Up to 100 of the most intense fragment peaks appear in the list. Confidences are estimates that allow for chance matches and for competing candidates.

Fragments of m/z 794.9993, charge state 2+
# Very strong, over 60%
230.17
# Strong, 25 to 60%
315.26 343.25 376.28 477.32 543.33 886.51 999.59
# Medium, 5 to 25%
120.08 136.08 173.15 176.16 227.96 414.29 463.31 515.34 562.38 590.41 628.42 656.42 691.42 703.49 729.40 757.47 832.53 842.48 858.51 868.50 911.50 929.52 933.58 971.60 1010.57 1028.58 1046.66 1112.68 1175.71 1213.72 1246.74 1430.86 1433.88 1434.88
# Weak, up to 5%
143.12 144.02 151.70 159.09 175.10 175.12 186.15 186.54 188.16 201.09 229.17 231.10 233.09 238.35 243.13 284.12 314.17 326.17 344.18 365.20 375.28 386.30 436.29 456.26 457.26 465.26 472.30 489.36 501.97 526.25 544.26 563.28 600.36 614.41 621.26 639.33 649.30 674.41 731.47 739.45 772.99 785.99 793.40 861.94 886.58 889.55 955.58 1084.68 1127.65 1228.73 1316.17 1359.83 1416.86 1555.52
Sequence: (+229.16)-IAELTELITK(+229.16) (0.99)
Modified residues: a TMT 6/10/11-plex tag on the N-terminus and a TMT 6/10/11-plex tag on K10
Share of listed intensity explained: 70%
Bonds covered: 9 of 9
Measured neutral mass: 1587.984 Da
Annotation:
- y1, 376.28
- y2, 477.32
- y3, 590.41
- y4, 703.49
- y5, 832.53
- y6, 933.58
- y7, 1046.66
- y8, 1175.71
- y9, 1246.74
- b1, 343.25
- b2, 414.29
- b3, 543.33
- b4, 656.42
- b5, 757.47
- b6, 886.51
- b7, 999.59
- b8, 1112.68
- b9, 1213.72
- y9-H2O, 1228.73
- b5-H2O, 739.45
- b6-H2O, 868.50
- a1, 315.26
- a2, 386.30
- a3, 515.34
- a4, 628.42
- a6, 858.51
- a7, 971.60
- a8, 1084.68
- p-H2O++, 785.99
- int(AE), 201.09
- int(TE), 231.10
- int(EL), 243.13
- int(AEL), 314.17
- int(ELT-H2O), 326.17
- int(ELT), 344.18
- int(LTEL), 457.26
- tag ion, 230.17

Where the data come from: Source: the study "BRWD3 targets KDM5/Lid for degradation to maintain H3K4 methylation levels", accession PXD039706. The sample was sourced from Drosophila melanogaster. Digested with trypsin. Instrument: Orbitrap Fusion, HCD.